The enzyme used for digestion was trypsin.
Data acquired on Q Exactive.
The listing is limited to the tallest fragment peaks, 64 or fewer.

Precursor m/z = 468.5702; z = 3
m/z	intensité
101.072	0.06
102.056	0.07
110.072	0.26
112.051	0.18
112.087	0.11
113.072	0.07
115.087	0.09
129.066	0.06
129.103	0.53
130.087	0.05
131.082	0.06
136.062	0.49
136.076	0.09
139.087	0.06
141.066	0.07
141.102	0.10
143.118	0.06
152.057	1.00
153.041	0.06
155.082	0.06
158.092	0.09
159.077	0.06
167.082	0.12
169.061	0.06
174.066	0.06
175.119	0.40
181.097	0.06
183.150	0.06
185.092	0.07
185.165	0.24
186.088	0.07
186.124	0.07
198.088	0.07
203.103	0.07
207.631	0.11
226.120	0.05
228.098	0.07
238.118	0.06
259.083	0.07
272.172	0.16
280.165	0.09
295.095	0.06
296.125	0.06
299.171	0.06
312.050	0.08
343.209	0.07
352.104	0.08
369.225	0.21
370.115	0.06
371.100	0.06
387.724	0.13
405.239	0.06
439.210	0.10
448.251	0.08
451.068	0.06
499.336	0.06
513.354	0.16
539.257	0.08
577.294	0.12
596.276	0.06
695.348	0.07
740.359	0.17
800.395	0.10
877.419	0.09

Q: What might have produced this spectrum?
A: IVGQEHYETATR
Estimated probability: 0.99
Runners-up: none close

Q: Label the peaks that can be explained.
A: 101.072 -> imm. Q, 102.056 -> imm. E, 110.072 -> imm. H, 112.087 -> imm. R-NH3, 136.076 -> imm. Y, 158.092 -> y1-NH3, 175.119 -> y1, 185.165 -> a2, 439.210 -> y7^2, 448.251 -> y4, 577.294 -> y5, 596.276 -> y10^2, 740.359 -> y6, 877.419 -> y7